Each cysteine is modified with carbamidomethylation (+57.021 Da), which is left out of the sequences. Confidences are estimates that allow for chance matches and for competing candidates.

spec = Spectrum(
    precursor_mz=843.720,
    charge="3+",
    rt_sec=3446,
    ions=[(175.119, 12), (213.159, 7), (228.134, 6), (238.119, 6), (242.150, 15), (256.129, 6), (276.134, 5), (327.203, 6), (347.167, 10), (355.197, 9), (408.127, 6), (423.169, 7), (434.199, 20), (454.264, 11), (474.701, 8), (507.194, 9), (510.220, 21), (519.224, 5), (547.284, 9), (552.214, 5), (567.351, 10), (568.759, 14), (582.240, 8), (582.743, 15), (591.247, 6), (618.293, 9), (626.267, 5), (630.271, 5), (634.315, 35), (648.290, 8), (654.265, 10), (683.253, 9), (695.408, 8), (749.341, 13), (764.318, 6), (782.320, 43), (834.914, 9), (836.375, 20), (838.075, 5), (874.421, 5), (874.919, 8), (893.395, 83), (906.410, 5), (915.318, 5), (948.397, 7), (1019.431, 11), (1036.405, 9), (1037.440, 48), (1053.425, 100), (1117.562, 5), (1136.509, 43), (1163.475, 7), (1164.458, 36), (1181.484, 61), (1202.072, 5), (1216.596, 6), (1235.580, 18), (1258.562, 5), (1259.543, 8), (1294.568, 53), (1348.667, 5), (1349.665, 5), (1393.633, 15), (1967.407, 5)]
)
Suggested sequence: VMEM[+15.9949]FQPSAVVLQCGSDSLSGDR
Probability correct: 0.60
Other possibilities: VM[+15.9949]EMFQPSAVVLQCGSDSLSGDR (confidence 0.40)
Measured neutral mass: 2528.138 Da
Peak annotations, taking the likeliest candidate:
  1053.425 y10
  893.395 y9
  1181.484 y11
  1294.568 y12
  1037.440 b9
  1136.509 b10
  782.320 b6
  1164.458 y11-NH3
  634.315 y6
  836.375 y8
  434.199 y4
  1235.580 b11
  1393.633 y13
  242.150 LQ internal
  749.341 y7
  175.119 y1
  1019.431 b9-H2O
  454.264 PSAVV internal
  347.167 y3
  654.265 b5
  567.351 PSAVVL internal
  355.197 PSAV internal
  1036.405 y10-NH3
  507.194 b4
  547.284 y5
  874.919 y17^2+i
  582.240 y11-H2O^2
  1163.475 y11-H2O
  423.169 M[+15.9949]FQ internal
  213.159 VL internal
  948.397 b8-H2O
  764.318 b6-H2O
  408.127 MEM[+15.9949] internal
  256.129 PSA internal
  591.247 y11^2
  238.119 PSA-H2O internal
  1349.665 b12+i
  626.267 a5
  552.214 EM[+15.9949]FQ internal
  1348.667 b12
  276.134 FQ internal
  874.421 y17^2

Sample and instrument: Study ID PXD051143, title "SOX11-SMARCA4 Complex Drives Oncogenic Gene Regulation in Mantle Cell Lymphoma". The sample analysed here came from Homo sapiens. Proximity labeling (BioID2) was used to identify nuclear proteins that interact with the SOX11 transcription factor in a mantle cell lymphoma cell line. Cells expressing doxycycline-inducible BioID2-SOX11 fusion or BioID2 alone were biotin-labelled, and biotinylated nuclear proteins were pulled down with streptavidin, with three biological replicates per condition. Experimental condition: strain: JVM2; material: nuclear protein extract; genotype: BioID2 only (control); treatment: doxycycline 0.1 ug/mL and biotin 50 uM; time: 24 h; extract: streptavidin pull-down of biotinylated proteins. The digest was prepared with trypsin. Acquired on Orbitrap Fusion Lumos with HCD.